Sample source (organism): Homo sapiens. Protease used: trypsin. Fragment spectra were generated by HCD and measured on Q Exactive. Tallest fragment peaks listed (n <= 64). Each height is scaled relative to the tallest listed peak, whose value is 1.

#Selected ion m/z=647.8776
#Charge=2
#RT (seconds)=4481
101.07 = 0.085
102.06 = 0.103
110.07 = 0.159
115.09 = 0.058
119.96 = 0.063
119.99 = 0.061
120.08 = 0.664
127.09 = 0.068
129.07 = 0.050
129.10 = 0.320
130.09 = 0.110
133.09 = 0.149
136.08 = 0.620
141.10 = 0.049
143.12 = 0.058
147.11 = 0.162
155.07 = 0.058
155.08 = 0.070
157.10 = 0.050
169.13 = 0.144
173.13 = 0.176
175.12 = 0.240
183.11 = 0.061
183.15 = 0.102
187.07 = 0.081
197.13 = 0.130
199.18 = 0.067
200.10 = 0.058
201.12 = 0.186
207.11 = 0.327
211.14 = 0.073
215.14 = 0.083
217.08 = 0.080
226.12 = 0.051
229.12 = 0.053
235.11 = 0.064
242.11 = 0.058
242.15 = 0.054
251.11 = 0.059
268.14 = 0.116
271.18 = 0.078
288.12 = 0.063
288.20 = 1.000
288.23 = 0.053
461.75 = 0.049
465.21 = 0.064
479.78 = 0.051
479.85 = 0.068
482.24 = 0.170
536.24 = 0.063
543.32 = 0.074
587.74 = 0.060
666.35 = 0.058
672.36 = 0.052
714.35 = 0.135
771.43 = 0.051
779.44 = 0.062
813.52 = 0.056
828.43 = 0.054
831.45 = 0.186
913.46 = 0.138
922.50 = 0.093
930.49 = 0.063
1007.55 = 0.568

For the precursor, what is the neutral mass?
It comes to 1293.741 Da, via (m/z − 1.00728) × 2.

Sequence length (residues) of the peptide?
The peptide is 11 residues long.

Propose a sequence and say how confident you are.
1. [Gln->pyro-Glu]-QRVDALLLDLR: 0.99

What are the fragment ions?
{"175.12": "y1+", "288.20": "y2+", "813.52": "y7+", "268.14": "b2+", "482.24": "b4+", "666.35": "b6+", "779.44": "b7+", "1007.55": "b9+", "271.18": "y2-NH3+", "251.11": "b2-NH3+", "465.21": "b4-NH3+", "536.24": "b5-NH3+", "101.07": "immonium Q"}